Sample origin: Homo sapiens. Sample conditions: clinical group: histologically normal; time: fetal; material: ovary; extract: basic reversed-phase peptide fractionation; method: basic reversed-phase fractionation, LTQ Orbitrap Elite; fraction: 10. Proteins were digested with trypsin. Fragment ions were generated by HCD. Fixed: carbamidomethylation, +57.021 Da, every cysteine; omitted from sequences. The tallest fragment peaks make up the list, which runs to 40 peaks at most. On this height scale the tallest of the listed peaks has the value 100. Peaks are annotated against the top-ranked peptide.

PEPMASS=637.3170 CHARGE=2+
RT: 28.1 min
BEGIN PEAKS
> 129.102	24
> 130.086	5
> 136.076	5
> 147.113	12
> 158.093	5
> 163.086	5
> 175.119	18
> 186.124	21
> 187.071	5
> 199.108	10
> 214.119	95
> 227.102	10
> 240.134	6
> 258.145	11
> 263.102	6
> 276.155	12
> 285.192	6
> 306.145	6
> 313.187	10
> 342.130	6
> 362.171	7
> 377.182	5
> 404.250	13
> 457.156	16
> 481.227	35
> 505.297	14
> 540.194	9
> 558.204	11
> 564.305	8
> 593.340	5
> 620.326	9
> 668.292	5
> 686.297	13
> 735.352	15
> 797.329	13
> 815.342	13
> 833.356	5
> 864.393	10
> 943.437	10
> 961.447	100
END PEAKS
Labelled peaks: 147.113 = y1; 276.155 = y2; 404.250 = y3; 505.297 = y4; 620.326 = y5; 735.352 = y6; 864.393 = y7; 961.447 = y8; 481.227 = y8^2; 214.119 = b2; 313.187 = b3; 129.102 = y1-H2O; 130.086 = y1-NH3; 258.145 = y2-H2O; 943.437 = y8-H2O; 186.124 = a2; 285.192 = a3; 199.108 = int. PE-CO; 227.102 = int. PE; 342.130 = int. PED; 457.156 = int. PEDD; 558.204 = int. PEDDT; 686.297 = int. PEDDTK
Best hit: [Carbamyl]-GLVPEDDTKEK
Certainty: 99%
Modifications: carbamylation on the N-terminus | Species: Homo sapiens